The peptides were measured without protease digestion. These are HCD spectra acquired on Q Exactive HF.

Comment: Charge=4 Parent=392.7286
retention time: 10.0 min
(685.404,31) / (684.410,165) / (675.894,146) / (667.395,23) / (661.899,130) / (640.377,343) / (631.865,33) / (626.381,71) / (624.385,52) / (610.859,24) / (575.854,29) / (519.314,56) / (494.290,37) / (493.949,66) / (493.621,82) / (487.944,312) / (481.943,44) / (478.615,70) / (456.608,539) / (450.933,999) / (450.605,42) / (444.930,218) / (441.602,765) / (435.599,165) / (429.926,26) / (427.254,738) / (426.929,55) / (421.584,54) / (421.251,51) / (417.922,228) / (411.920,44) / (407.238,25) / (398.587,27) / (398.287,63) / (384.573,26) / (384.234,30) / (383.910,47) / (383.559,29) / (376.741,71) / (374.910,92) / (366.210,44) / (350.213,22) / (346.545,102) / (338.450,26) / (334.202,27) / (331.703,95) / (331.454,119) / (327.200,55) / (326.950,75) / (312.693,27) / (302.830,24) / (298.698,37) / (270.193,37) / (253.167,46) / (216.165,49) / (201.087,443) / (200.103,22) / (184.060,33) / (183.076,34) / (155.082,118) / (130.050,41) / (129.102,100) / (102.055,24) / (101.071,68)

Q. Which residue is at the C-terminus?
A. Alanine, written A.

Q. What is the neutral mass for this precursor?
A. It is 1566.885 Da, since (m/z − 1.00728) × 4 gives that value.

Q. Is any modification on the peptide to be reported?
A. Negative.

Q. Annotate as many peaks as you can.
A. b2 +LR (270.193), b3 +K (398.287), b5 +PE (624.385), b5 2+ (312.693), b6 2+ +K (376.741), b8 2+ +ER (519.314), b8 3+ (346.545), b9 2+ +I (575.854), b9 3+ (384.234), b10 2+ +E (640.377), b10 3+ (427.254), b11 2+ +A (675.894), b11 3+ (450.933), b12 3+ +Q (493.621), y2-H2O (200.103), y2-NH3 (201.087), b2-NH3 (253.167), b10-NH3 2+ (631.865), imm(Q) (101.071), imm(E) (102.055)

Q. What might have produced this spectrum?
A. LRKPEKERIEAQA
Chance of being right: 99%

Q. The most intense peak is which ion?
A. m/z 450.933 is assigned as b11 3+, that is, the first 11 residues (LRKPEKERIEA), charge 3+.

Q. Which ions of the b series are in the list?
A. b2, b3, b5, b6, b8, b9, b10, b11 and b12.

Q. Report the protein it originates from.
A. Fast skeletal muscle myosin heavy chain isoform 2 (G0YU49), residues 17 to 29; it is shared, with other genes numbering 3.

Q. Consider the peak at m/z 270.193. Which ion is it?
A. m/z 270.193, ion b2, the first 2 residues (LR), charge 1+.